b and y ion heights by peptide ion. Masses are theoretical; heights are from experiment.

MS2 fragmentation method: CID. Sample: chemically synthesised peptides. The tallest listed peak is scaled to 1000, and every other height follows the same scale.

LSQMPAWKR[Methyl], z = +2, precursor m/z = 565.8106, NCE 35
189.135|40 [y1]
201.123|10 [b2]
317.230|30 [y2]
329.182|170 [b3]
336.203|30 [y5^2]
401.723|30 [y6^2]
460.222|90 [b4]
465.753|130 [y7^2]
503.309|40 [y3]
509.269|310 [y8^2]
557.275|200 [b5]
574.346|20 [y4]
671.399|1000 [y5]
802.439|250 [y6]
814.392|20 [b7]
930.498|60 [y7]
942.487|20 [b8]
1017.530|10 [y8]

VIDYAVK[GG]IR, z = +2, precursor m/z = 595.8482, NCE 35
175.119|80 [y1]
213.160|140 [b2]
288.203|280 [y2]
315.208|30 [y4^2]
328.187|270 [b3]
350.727|20 [y5^2]
432.259|90 [y6^2]
452.250|90 [b7^2]
489.772|390 [y7^2]
491.250|150 [b4]
508.792|80 [b8^2]
530.341|1000 [y3]
546.314|90 [y8^2]
562.287|400 [b5]
629.409|670 [y4]
661.356|360 [b6]
700.446|560 [y5]
863.510|290 [y6]
903.493|310 [b7]
978.537|740 [y7]
1016.578|260 [b8]

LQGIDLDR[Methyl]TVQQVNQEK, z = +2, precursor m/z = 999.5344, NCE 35
299.171|30 [b3]
404.214|40 [y3]
412.255|30 [b4]
486.759|10 [y8^2]
513.783|20 [b9^2]
518.257|310 [y4]
527.282|40 [b5]
563.317|30 [b10^2]
617.325|180 [y5]
622.341|140 [y10^2]
627.346|70 [b11^2]
640.366|30 [b6]
679.855|10 [y11^2]
691.375|60 [b12^2]
736.397|440 [y12^2]
740.910|70 [b13^2]
745.384|90 [y6]
755.393|140 [b7]
793.910|90 [y13^2]
797.931|80 [b14^2]
850.452|40 [y14^2]
861.960|140 [b15^2]
873.442|160 [y7]
878.963|420 [y15^2]
925.510|110 [b8]
926.482|240 [b16^2]
942.992|90 [y16^2]
972.511|140 [y8]
1026.558|90 [b9]
1073.559|130 [y9]
1125.626|530 [b10]
1243.675|600 [y10]
1253.685|560 [b11]
1358.702|90 [y11]
1381.743|400 [b12]
1471.786|220 [y12]
1480.812|1000 [b13]
1586.813|50 [y13]
1594.855|250 [b14]
1722.913|160 [b15]
1756.919|30 [y15]
1851.956|50 [b16]

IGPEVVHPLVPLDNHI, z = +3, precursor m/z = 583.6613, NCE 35
354.687|207 [y6^2]
383.204|103 [y3]
397.208|34 [b4]
460.764|34 [y8^2]
471.774|138 [b9^2]
496.277|69 [b5]
498.231|69 [y4]
509.290|241 [y9^2]
521.308|448 [b10^2]
569.835|138 [b11^2]
577.819|103 [y10^2]
627.354|138 [y11^2]
676.888|172 [y12^2]
708.367|310 [y6]
732.404|138 [b7]
740.912|103 [b14^2]
741.409|138 [y13^2]
789.936|586 [y14^2]
807.436|69 [y7]
809.441|103 [b15^2]
818.446|1000 [y15^2]
1041.609|69 [b10]

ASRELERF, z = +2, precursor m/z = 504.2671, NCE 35
159.076|20 [b2]
166.086|150 [y1]
282.661|10 [y4^2]
315.178|100 [b3]
322.187|410 [y2]
343.677|20 [b6^2]
347.182|20 [y5^2]
421.728|1000 [b7^2]
425.233|100 [y6^2]
444.220|110 [b4]
451.230|110 [y3]
468.749|40 [y7^2]
557.304|130 [b5]
564.314|200 [y4]
686.347|550 [b6]
693.357|230 [y5]
842.448|120 [b7]

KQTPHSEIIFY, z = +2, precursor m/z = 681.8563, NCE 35
329.150|290 [y2]
358.208|40 [b3]
404.701|30 [b7^2]
442.234|40 [y3]
461.243|150 [b8^2]
517.785|470 [b9^2]
555.318|20 [y4]
591.319|1000 [b10^2]
592.320|430 [b5]
617.809|20 [y10^2]
771.392|30 [y6]
808.395|70 [b7]
908.451|10 [y7]
921.479|210 [b8]
1005.504|110 [y8]
1034.563|630 [b9]
1106.552|30 [y9]
1181.631|20 [b10]
1234.610|40 [y10]

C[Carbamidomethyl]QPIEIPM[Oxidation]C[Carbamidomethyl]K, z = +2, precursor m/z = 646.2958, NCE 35
289.096|370 [b2]
386.149|20 [b3]
453.725|20 [y7^2]
454.179|20 [y3]
499.233|100 [b4]
502.251|190 [y8^2]
551.232|400 [y4]
566.280|10 [y9^2]
628.276|210 [b5]
664.316|150 [y5]
741.360|210 [b6]
793.358|140 [y6]
906.442|20 [y7]
1003.495|1000 [y8]